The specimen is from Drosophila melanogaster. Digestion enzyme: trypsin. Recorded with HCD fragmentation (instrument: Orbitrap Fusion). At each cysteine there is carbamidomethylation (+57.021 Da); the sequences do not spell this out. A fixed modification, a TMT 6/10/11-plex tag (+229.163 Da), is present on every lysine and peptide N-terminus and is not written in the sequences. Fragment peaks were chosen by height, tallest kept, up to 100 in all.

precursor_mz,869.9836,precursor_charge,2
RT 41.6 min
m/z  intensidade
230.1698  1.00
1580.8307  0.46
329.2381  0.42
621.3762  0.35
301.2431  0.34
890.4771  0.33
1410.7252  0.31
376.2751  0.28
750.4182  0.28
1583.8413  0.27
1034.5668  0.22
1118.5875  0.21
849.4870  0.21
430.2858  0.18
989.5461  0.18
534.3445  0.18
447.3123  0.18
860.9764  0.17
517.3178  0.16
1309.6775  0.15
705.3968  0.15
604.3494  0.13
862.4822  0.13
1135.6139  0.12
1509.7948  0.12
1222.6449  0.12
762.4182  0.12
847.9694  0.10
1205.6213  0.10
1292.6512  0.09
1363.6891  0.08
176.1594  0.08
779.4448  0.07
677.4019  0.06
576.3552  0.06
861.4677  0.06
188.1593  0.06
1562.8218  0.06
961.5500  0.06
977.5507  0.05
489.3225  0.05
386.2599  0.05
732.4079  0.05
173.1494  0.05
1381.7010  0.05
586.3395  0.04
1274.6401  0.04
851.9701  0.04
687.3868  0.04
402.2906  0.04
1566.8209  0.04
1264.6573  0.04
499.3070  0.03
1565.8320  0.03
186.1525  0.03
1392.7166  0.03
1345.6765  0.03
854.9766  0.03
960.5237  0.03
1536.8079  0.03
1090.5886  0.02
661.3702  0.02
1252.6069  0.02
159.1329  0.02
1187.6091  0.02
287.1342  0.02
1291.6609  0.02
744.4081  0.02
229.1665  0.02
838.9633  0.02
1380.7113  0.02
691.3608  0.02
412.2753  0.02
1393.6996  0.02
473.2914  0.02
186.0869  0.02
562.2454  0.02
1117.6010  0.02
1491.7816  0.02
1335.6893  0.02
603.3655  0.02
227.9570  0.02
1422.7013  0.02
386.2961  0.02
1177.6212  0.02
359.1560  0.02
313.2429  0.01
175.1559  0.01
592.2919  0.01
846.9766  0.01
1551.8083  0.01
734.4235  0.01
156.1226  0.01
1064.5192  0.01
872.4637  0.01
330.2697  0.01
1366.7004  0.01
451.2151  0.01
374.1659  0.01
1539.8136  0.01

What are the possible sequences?
1) VTSSTGQVESSAK: 0.99

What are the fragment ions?
int(GQ) at 186.0869; intact tag at 230.1698; int(TGQ) at 287.1342; a1 at 301.2431; b1 at 329.2381; int(STGQ) at 374.1659; y1 at 376.2751; a2 at 402.2906; b2-H2O at 412.2753; b2 at 430.2858; y2 at 447.3123; a3 at 489.3225; b3-H2O at 499.3070; b3 at 517.3178; y3 at 534.3445; a4 at 576.3552; b4-H2O at 586.3395; y4-H2O at 603.3655; b4 at 604.3494; y4 at 621.3762; a5 at 677.4019; b5-H2O at 687.3868; b5 at 705.3968; y5-H2O at 732.4079; a6 at 734.4235; b6-H2O at 744.4081; y5 at 750.4182; b6 at 762.4182; y6 at 849.4870; p-H2O++ at 860.9764; p-NH3++ at 861.4677; a7 at 862.4822; b7-H2O at 872.4637; b7 at 890.4771; y7-NH3 at 960.5237; a8 at 961.5500; y7 at 977.5507; b8 at 989.5461; y8 at 1034.5668; a9 at 1090.5886; y9-H2O at 1117.6010; b9 at 1118.5875; y9 at 1135.6139; a10 at 1177.6212; b10-H2O at 1187.6091; b10 at 1205.6213; y10 at 1222.6449; a11 at 1264.6573; b11-H2O at 1274.6401; y11-H2O at 1291.6609; b11 at 1292.6512; y11 at 1309.6775; a12 at 1335.6893; b12-H2O at 1345.6765; b12 at 1363.6891; y12-H2O at 1392.7166; y12-NH3 at 1393.6996; y12 at 1410.7252

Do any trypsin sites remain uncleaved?
No.

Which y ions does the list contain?
y1, y2, y3, y4, y5, y6, y7, y8, y9, y10, y11 and y12.